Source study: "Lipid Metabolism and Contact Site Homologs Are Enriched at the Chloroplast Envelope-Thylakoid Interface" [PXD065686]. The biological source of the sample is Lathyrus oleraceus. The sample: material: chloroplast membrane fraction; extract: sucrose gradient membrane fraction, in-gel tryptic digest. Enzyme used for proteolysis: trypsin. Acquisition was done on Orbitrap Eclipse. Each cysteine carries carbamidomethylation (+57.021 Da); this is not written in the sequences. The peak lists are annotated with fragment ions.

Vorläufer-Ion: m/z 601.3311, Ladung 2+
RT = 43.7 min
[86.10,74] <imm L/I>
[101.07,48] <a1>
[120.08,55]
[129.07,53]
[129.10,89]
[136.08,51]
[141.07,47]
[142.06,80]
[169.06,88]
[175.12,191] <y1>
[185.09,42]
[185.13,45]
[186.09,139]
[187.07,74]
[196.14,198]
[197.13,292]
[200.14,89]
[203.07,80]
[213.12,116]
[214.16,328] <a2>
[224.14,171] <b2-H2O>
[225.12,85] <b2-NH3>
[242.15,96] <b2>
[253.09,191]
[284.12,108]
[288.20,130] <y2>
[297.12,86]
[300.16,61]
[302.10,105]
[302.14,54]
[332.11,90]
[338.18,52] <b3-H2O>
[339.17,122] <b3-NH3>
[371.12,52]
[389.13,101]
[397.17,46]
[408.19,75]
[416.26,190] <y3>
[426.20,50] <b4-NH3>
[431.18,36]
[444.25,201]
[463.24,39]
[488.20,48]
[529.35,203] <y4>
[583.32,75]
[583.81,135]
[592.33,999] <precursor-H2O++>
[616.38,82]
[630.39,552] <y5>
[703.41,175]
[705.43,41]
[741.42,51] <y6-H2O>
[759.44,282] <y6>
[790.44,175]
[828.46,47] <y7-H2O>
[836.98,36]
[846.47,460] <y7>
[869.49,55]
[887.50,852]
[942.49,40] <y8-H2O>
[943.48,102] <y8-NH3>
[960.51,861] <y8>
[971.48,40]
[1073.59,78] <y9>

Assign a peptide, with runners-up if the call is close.
1. QLNSETLQIR: 99%

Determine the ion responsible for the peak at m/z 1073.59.
It is y9 at m/z 1073.59: the last 9 residues (LNSETLQIR), charge 1+.

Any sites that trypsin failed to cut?
None present.

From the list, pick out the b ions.
b2.